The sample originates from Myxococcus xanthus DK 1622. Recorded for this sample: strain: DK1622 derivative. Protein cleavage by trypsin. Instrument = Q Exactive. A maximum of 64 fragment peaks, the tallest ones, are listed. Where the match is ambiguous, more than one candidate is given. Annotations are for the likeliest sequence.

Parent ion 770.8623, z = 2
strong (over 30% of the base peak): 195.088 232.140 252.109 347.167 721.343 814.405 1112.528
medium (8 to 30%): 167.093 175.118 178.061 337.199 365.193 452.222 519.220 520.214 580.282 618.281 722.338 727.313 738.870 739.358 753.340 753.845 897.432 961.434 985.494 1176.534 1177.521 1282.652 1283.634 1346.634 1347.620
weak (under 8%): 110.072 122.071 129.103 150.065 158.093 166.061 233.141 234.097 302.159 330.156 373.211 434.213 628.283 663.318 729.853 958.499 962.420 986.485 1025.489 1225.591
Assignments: y1 +R 175.118, y2 +G 232.140, y3 +D 347.167, y5 +GD 519.220, y6 +V 618.281, y8 +PV 814.405, y9 +M(+15.99) 961.434, y11 +SQ 1176.534, y13 +GI 1346.634, b2 +GH 195.088, b3 +G 252.109, b4 +I 365.193, b5 +S 452.222, b6 +Q 580.282, b7 +M(+15.99) 727.313, y1-NH3 158.093, y11-CH4SO 1112.528, b3-H2O 234.097, b5-H2O 434.213, b7-CH4SO 663.318, b12-NH3 1177.521, a2 167.093, a4 337.199, H immonium 110.072
First choice: GHGISQM(+15.99)PVVGDDGR
Confidence: 0.99
Not ruled out: nothing close
PTMs: oxidation on M7 | Calculated monoisotopic mass: 1539.7100 Da | Intensity explained: 69% | Bonds covered: 11 of 14 | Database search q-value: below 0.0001 | Protein match: Cystathionine beta-synthase (MXAN_2041, Q1DAQ3) | Species: Myxococcus xanthus | Observed mass: 1539.710 Da